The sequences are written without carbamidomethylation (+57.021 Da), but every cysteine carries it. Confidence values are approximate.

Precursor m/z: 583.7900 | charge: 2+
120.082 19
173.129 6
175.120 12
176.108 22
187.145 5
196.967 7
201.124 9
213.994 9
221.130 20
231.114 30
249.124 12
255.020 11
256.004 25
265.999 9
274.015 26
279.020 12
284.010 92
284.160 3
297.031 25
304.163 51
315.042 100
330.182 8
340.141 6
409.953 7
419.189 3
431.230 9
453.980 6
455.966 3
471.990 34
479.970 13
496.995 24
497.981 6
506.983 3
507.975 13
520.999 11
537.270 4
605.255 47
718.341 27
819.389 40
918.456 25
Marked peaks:
175.120: y1 +R
304.163: y2 +E
419.189: y3 +D
605.255: y5 +GE
718.341: y6 +I
819.389: y7 +T
918.456: y8 +V
249.124: b2 +FT
231.114: b2-H2O
330.182: b3-H2O
431.230: b4-H2O
221.130: a2
120.082: Imm-F
Candidate peptides:
* FTVTIGEDER, 0.99
Modifications: none
Formula: C50H79N13O19
Calculated monoisotopic mass: 1165.5615 Da
Precursor mass error: +3.4 ppm
Matched intensity: 38%
From protein: Zinc finger CCCH domain-containing protein 18 (ZC3H18, Q86VM9)
Protein positions: 330-339
Precursor neutral mass: 1165.565 Da

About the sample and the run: The sample originates from Homo sapiens. Proteins were digested with trypsin. The technique used to fragment the peptides was HCD.